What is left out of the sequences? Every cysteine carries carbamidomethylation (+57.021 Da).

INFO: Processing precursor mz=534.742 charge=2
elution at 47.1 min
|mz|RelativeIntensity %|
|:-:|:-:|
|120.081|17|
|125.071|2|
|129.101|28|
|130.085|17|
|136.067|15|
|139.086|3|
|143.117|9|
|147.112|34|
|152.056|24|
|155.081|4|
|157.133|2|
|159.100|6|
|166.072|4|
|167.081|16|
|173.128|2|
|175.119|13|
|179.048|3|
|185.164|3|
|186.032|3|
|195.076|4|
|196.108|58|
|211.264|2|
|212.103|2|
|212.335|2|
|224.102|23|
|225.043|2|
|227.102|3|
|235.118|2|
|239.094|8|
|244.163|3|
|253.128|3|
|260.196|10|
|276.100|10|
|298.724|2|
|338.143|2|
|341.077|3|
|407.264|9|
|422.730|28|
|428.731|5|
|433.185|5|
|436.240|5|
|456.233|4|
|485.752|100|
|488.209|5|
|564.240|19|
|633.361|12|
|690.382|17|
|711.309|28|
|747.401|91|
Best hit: GS[+79.9663]PGGPEFLK
Probability correct: 99%
Molecular formula: C45H70N11O17P | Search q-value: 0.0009 | Protein match: FLYWCH-type zinc finger-containing protein 1 (FLYWCH1, Q4VC44) | Residues: 502-511 | Precursor neutral mass: 1067.469 Da | Residues whose order the peaks leave open: G1-S2, P6-E7
Fragment matches: y1 = 147.11, y2 = 260.20, y3 = 407.26, y5 = 633.36, y6 = 690.38, y7 = 747.40, y8^2+ = 422.73, y1-18 = 129.10, y1-17 = 130.09, b3-98 = 224.10, b5-98 = 338.14, b7-98 = 564.24, b8-98 = 711.31, p-98^2+ = 485.75, internal PG = 155.08, internal PGG = 212.10, internal PE = 227.10, imm(F) = 120.08

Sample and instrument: organism=Homo sapiens. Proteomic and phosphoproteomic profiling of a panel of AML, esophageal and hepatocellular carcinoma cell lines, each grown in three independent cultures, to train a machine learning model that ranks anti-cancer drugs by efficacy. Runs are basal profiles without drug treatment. Recorded for this sample: material: cancer cell line. Digest: trypsin. Which instrument? Q Exactive Plus.